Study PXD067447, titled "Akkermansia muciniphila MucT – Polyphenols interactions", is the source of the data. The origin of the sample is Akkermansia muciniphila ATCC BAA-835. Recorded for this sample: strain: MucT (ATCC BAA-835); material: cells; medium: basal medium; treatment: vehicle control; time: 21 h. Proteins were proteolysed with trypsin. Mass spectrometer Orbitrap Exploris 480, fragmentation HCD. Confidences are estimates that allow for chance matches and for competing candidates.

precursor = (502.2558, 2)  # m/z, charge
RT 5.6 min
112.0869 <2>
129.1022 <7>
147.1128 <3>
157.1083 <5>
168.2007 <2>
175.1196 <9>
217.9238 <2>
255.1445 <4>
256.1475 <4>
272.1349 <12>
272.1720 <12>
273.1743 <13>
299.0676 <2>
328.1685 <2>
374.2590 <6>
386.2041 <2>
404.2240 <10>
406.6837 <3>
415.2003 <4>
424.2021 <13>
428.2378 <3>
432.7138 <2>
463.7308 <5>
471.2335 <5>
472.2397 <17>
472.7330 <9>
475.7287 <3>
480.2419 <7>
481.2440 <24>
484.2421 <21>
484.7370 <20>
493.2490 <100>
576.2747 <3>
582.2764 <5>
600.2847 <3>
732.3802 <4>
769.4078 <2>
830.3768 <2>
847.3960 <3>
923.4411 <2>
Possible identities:
- RDRGDQTR (99%)
Modifications: none | Explained intensity: 50% | Backbone bonds with an ion: 5 of 7 | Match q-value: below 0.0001 | Species: Akkermansia muciniphila | Neutral mass: 1002.497 Da
Fragment assignments: prec-18(2+) (493.2490), y7(2+) (424.2021), b2 (272.1349), y3 (404.2240), y1 (175.1196), y1-18 (157.1083), b5-18 (582.2764), b7(2+) (415.2003), y6 (732.3802), y7 (847.3960), b7-17(2+) (406.6837), b5 (600.2847), b3 (428.2378), y5 (576.2747), immonium R-17 (112.0869), y7-17 (830.3768)